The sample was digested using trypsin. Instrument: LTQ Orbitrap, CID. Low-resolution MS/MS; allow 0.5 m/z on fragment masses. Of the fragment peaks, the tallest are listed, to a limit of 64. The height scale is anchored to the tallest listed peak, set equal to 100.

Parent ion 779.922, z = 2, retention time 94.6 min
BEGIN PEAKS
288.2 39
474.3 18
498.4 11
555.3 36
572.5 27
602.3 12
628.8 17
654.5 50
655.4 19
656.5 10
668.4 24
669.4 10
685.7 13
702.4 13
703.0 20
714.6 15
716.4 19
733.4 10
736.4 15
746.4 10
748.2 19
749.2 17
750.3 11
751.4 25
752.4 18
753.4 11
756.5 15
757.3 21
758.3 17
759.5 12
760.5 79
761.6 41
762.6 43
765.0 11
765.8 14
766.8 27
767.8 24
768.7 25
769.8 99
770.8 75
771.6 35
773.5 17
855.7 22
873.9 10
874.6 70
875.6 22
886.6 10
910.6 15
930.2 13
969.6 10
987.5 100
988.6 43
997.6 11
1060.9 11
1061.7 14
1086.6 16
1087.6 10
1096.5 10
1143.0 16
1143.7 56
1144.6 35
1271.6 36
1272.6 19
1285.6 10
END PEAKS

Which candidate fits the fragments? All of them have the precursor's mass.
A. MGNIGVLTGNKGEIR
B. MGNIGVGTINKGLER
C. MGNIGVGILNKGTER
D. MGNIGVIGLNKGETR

A. The counts of b and y ions that match are 15 for A, 12 for B, 10 for C and 10 for D.

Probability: 0.99
Matched peaks: y9+ at 987.5 | y8+ at 874.6 | y11+ at 1143.7 | y9+ iso1 at 988.6 | y2+ at 288.2 | b6-NH3+ at 555.3 | b13+ at 1271.6 | y11+ iso1 at 1144.6 | y11++ or b6+ at 572.5 | b7-NH3+ at 668.4 | y8+ iso1 at 875.6 | y6+ at 716.4 | b13+ iso1 at 1272.6 | y4+ at 474.3 | y7+ at 773.5 | y10+ at 1086.6 | y7-NH3+ at 756.5 | y14++ at 714.6 | y5+ at 602.3 | y10+ iso1 at 1087.6 | b7-NH3+ iso1 at 669.4 | y9-H2O+ at 969.6